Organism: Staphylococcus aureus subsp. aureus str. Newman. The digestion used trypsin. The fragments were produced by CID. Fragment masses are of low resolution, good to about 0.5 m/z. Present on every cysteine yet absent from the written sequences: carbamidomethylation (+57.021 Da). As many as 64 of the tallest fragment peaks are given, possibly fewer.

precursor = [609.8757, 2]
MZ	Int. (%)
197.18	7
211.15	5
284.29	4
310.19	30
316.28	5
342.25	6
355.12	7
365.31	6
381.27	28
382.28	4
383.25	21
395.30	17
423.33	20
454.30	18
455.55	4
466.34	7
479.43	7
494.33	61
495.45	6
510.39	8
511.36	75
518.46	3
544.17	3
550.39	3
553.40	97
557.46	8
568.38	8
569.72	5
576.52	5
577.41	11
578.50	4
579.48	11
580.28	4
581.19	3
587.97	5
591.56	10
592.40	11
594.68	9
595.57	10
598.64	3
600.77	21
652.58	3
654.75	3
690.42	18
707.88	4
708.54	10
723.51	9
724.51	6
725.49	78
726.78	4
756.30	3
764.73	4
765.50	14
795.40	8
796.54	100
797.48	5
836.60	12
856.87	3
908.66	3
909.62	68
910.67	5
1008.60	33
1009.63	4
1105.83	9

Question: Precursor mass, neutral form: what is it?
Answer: 1217.737 Da, where the mass equals 2 times (m/z − 1.00728).

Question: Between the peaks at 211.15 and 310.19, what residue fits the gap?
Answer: A difference of 99.04 is observed; it matches valine (V), residue mass 99.07.

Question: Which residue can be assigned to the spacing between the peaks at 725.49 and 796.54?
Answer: Measured gap 71.05 versus residue mass 71.04: a match to alanine (A).

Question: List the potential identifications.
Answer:
1. IPVIAITGAPTR(+10.01) [good, 95%]

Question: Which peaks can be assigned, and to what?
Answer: y_3+ at 383.25 | y_4+ at 454.30 | y_5+ at 511.36 | y_7+ at 725.49 | y_8+ at 796.54 | y_9+ at 909.62 | y_10+ at 1008.60 | y_11+ at 1105.83 | y_11++ at 553.40 | b_2+ at 211.15 | b_3+ at 310.19 | b_4+ at 423.33 | b_5+ at 494.33 | b_7+ at 708.54 | b_8+ at 765.50 | b_9+ at 836.60 | y_3-H2O+ at 365.31 | b_7-H2O+ at 690.42 | a_4+ at 395.30 | a_5+ at 466.34 | a_6+ at 579.48 | p-H2O++ at 600.77 | b_5+ isotope at 495.45 | y_8+ isotope at 797.48 | y_9+ isotope at 910.67 | y_10+ isotope at 1009.63

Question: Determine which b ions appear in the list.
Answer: b2, b3, b4, b5, b7, b8 and b9.